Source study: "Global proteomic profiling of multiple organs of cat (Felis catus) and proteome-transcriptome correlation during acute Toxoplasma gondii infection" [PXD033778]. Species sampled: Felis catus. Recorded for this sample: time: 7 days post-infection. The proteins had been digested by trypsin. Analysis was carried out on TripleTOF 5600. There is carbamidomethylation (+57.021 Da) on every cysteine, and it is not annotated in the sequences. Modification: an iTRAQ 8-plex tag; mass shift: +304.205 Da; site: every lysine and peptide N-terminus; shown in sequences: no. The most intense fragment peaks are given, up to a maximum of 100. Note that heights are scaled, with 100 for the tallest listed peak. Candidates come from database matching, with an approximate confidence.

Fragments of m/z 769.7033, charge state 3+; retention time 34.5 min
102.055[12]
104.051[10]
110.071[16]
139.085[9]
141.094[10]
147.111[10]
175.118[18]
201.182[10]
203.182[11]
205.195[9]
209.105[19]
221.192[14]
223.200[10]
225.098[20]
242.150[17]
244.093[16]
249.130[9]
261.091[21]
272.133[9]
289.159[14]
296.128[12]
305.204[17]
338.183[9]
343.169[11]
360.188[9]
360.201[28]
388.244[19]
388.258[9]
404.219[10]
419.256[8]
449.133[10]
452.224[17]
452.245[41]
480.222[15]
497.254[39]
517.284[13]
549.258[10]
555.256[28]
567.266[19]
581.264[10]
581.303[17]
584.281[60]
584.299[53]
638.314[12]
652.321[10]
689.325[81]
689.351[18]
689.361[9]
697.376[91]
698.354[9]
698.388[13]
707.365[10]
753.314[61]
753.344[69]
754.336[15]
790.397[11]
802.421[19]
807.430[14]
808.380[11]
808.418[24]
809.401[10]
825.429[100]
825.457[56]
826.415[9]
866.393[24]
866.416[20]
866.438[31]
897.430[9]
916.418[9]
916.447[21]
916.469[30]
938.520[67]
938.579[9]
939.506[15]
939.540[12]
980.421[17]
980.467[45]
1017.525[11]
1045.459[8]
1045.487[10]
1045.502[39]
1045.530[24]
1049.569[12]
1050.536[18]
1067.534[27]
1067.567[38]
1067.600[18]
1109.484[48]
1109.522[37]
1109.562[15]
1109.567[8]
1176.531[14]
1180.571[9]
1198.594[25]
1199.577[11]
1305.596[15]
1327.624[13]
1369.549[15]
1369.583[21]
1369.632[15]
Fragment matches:
mz,ion
175.118,y1 +R
289.159,y2 +N
360.201,y3 +A
497.254,y4 +H
249.130,y4²⁺
584.299,y5 +S
697.376,y6 +L
825.429,y7 +Q
938.520,y8 +I
1067.567,y9 +E
1198.594,y10 +M
1327.624,y11 +E
452.245,b1 +M[Oxidation]
638.314,b3 +EG
753.344,b4 +D
866.416,b5 +L
980.467,b6 +N
1109.522,b7 +E
1369.583,b9 +ME
272.133,y2-NH3
343.169,y3-NH3
480.222,y4-NH3
567.266,y5-NH3
807.430,y7-H2O
808.418,y7-NH3
404.219,y7-H2O²⁺
1049.569,y9-H2O
1050.536,y9-NH3
1180.571,y10-H2O
802.421,b5-CH4SO
916.469,b6-CH4SO
1045.502,b7-CH4SO
1305.596,b9-CH4SO
209.105,internal HA
225.098,internal SH
242.150,internal IQ
244.093,internal NE
261.091,internal EM
338.183,internal LSH
102.055,Imm-E
104.051,Imm-M
110.071,Imm-H
Putative peptide: M[Oxidation]EGDLNEMEIQLSHANR 99%
Precursor error: -2.5 ppm; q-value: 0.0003; Precursor neutral mass: 2306.088 Da; Stretches of unproven order: E2-G3